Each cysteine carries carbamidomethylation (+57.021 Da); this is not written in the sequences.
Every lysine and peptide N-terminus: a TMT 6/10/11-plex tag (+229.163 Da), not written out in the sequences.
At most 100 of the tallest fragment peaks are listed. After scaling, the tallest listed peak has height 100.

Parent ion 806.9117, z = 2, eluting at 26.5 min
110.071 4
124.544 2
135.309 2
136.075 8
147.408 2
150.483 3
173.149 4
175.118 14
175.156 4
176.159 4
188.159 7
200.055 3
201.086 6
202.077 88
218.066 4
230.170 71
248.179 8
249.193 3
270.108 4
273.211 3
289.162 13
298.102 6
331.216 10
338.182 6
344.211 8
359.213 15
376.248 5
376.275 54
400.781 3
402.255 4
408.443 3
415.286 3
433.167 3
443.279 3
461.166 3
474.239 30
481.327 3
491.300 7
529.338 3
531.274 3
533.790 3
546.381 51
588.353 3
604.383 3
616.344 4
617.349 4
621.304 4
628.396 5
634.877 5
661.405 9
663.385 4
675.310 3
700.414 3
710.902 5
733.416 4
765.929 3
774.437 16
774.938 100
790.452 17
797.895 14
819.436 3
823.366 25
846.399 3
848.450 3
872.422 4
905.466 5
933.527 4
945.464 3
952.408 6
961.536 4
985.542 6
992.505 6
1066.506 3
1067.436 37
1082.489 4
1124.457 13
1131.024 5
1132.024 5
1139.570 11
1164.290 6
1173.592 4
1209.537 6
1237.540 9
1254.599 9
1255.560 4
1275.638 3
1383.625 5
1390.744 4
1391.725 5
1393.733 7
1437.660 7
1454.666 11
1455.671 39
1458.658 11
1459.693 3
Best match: EDFSDEDGIK
ID confidence: 0.99
Elemental formula: C64[13C]8H111N13[15N]2O26
Calculated monoisotopic mass: 1611.8034 Da
Mass error: +3.4 ppm
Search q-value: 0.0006
Measured neutral mass: 1611.809 Da
Stretches of unproven order: none
Peak identities: y1 (376.275) | y3 (546.381) | y4 (661.405) | y5 (790.452) | y6 (905.466) | y7 (992.505) | y8 (1139.570) | y9 (1254.599) | b1 (359.213) | b2 (474.239) | b3 (621.304) | b5 (823.366) | b6 (952.408) | b7 (1067.436) | b8 (1124.457) | b9 (1237.540) | a1 (331.216) | a9 (1209.537) | parent-H2O(2+) (797.895) | tag ion (230.170)

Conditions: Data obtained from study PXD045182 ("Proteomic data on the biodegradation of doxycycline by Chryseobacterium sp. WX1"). The sample is from Chryseobacterium sp. P567. Sample conditions: strain: WX1; material: cells; time: 24 h; medium: doxycycline degradation medium. The protease used was trypsin. How were the spectra acquired? On Orbitrap Exploris 480, using HCD.